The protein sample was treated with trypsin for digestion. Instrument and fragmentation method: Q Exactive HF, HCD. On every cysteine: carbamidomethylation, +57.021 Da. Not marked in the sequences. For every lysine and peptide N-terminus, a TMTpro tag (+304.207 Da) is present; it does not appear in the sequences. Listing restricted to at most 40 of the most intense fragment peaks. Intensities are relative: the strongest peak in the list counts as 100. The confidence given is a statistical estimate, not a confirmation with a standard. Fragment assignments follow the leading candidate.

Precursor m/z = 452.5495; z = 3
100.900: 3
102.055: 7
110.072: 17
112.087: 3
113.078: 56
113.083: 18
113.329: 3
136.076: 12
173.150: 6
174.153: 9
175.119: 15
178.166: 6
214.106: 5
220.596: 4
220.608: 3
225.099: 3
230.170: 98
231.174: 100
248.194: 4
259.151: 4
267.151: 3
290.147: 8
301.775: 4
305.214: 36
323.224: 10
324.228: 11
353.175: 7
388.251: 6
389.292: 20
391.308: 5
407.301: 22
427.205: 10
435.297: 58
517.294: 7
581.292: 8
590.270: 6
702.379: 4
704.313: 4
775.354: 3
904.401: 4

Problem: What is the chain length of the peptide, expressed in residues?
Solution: Peptide length = 8 residues.

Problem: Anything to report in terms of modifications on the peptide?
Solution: Yes, specifically oxidation on M1.

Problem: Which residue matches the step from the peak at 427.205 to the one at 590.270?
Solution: Subtraction gives 163.065, which matches the residue mass of tyrosine (Y) (163.063).

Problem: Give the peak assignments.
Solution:
y1: 175.119
y2: 290.147
y3: 427.205
y3++: 214.106
y4: 590.270
y5: 704.313
y6: 775.354
y7: 904.401
b2: 581.292
b2-CH4SO: 517.294
b4-CH4SO: 702.379
imm. E: 102.055
imm. H: 110.072
imm. R-NH3: 112.087
imm. Y: 136.076
intact tag: 305.214

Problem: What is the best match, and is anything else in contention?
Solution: M(+15.99)EANYHDR, probability 99%